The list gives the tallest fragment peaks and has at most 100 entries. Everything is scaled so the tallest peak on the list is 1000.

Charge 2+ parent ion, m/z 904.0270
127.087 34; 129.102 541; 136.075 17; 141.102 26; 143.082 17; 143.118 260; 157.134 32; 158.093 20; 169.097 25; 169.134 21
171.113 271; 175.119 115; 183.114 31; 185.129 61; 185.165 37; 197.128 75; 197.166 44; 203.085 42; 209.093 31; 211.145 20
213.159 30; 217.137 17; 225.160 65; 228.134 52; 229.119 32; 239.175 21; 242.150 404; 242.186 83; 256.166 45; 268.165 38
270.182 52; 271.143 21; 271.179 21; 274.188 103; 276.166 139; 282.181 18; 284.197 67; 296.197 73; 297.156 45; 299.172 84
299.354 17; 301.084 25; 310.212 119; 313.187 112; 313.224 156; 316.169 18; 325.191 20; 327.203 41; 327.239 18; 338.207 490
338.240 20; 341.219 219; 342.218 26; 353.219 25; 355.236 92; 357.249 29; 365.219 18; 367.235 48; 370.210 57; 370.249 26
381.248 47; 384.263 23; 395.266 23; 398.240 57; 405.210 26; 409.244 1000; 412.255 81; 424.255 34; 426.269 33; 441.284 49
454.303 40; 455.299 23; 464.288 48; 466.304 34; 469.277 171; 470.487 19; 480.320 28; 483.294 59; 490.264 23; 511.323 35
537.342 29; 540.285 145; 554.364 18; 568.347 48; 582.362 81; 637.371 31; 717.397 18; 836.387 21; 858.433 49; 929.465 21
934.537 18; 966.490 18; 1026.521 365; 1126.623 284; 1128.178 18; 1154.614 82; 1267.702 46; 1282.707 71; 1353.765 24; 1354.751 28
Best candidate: AVAVIAGVPAQINISEVR - firm
Modifications: none
Formula: C80H139N23O24
Theoretical neutral mass: 1806.0363 Da
Backbone bonds with an ion: 11 of 17
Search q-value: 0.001
Neutral mass: 1806.039 Da
Order taken from the database: A1-V2, P9-I12, N13-I14, S15-E16
Peak identities:
ion	m/z
y1	175.12
y2	274.19
y4	490.26
y6	717.40
y10	1126.62
y12	1282.71
y13	1353.77
b2	171.11
b3	242.15
b4	341.22
b5	454.30
b7	582.36
y1-NH3	158.09
a2	143.12
a4	313.22
a7	554.36
internal-AGV	228.13
internal-VPA	268.17
internal-VAV	270.18
internal-AVI	284.20
internal-PAQ	297.16
internal-AQI	313.19
internal-AVIA	355.24
internal-QINI	469.28
internal-PAQINI	637.37

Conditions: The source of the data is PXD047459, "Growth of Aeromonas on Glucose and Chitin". Species listed for the study: Aeromonas bestiarum and Aeromonas rivuli. Proteolytic enzyme: trypsin. Note that the data were acquired on Q Exactive HF with HCD fragmentation.